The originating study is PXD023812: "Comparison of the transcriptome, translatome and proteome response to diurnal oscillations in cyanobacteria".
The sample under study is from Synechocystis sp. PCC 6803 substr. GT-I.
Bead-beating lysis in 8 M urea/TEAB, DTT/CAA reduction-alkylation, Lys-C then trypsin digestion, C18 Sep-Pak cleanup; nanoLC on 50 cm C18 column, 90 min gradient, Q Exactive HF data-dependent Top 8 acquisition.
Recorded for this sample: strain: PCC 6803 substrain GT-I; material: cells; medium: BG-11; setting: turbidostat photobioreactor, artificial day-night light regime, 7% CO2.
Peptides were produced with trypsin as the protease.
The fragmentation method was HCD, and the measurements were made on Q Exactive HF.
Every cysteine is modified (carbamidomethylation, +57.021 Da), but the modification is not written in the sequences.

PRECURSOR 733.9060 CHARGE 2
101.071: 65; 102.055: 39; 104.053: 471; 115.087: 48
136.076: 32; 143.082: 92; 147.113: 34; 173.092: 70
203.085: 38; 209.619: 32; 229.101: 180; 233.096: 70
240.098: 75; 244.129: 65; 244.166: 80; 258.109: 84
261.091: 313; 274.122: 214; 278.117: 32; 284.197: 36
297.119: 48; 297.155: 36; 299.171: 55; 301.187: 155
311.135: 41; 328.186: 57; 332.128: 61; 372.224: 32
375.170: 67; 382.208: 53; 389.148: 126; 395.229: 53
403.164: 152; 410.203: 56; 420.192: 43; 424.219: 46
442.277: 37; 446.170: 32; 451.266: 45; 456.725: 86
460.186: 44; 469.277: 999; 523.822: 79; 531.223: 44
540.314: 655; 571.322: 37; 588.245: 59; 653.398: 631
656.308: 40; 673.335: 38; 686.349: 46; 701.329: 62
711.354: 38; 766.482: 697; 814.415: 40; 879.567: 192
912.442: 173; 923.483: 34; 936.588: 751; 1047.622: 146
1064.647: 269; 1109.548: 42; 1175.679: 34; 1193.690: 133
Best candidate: AAMEQGLLLAPAGPK
Probability correct: 99%
Molecular formula: C65H111N17O19S; Calculated mass: 1465.7963 Da; Precursor error: +0.8 ppm; Intensity explained: 83%; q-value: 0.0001; Source protein: Acetylornithine aminotransferase (argD, P73133); Residues: 385-399; Taxon: Synechocystis sp.; Order not shown by the fragments: none
Fragment matches:
- imm(Q), 101.071
- imm(E), 102.055
- imm(M), 104.053
- a(2), 115.087
- b(2), 143.082
- y(1), 147.113
- int(AM), 203.085
- int(ME-28), 233.096
- int(EQ-18), 240.098
- y(2), 244.166
- int(EQ), 258.109
- int(ME), 261.091
- b(3), 274.122
- int(GLL), 284.197
- int(APAG), 297.155
- int(QGL), 299.171
- y(3), 301.187
- int(AME), 332.128
- y(4), 372.224
- a(4), 375.170
- int(MEQ), 389.148
- b(4), 403.164
- int(MEQG), 446.170
- int(AMEQ), 460.186
- y(5), 469.277
- b(5), 531.223
- y(6), 540.314
- b(6), 588.245
- y(7), 653.398
- a(7), 673.335
- b(7), 701.329
- y(8), 766.482
- b(8), 814.415
- y(9), 879.567
- y(10), 936.588
- y(11)-17, 1047.622
- y(11), 1064.647
- y(12)-18, 1175.679
- y(12), 1193.690